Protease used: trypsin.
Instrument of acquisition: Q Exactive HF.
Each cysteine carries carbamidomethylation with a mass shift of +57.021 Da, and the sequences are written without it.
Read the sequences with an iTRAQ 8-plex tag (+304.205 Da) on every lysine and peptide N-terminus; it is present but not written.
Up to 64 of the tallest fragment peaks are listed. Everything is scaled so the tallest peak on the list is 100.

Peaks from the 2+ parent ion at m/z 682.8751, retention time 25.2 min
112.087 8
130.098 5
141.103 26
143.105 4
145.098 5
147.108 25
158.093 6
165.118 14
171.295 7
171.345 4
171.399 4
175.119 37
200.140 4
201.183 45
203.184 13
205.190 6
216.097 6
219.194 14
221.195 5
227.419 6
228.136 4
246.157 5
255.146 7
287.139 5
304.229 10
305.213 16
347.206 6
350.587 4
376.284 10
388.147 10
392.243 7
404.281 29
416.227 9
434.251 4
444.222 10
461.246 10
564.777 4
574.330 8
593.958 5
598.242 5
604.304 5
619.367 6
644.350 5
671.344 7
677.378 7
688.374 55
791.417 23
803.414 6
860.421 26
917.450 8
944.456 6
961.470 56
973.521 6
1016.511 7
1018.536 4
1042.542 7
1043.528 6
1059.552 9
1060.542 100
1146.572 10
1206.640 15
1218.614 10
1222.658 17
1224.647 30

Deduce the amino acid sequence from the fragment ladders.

The precursor at m/z 682.8751, charge 2+, has a neutral mass of 1363.736 Da.

y ions, from the C-terminus, starting at water plus a proton (19.018):
y1 175.119: +156.101 = R
y2 246.157: +71.038 = A
y3 347.206: +101.049 = T
y4 461.246: +114.040 = N
y5 574.330: +113.084 = L/I
y6 688.374: +114.044 = N
y8 860.421: +172.047 = a gap consistent with D + G
y9 961.470: +101.049 = T
The gap from the last y ion to the whole peptide (MH+) is 403.27, which corresponds to V with the terminal +304.21

b series from the N-terminal end, starting value H+ (1.007):
b1 404.281: +403.274 = V with the terminal +304.21
b(n) 677.378: +273.097 = a gap consistent with C(+57.02) + L/I, or S + W
b(n) 791.417: +114.039 = N
b(n) 1018.536: +227.119 = a gap consistent with A + R, or L/I + N, or Q + V
Final b -> MH+ less water: 328.20 = a gap, left open

So far the sequence reads VT[172.047]NLNTAR, with masses in place of the unread parts. Each L may be isoleucine.

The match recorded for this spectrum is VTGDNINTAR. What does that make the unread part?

172.047 = GD (calculated 172.048)
The peptide's calculated mass is 1363.736 Da.

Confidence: almost certain
Ion assignments: 112.087 imm R-NH3, 158.093 y1-NH3, 175.119 y1, 246.157 y2, 305.213 tag ion, 347.206 y3, 376.284 a1, 388.147 TGDN internal, 404.281 b1, 444.222 y4-NH3, 461.246 y4, 574.330 y5, 671.344 y6-NH3, 677.378 b4, 688.374 y6, 791.417 b5, 860.421 y8, 961.470 y9, 1018.536 b7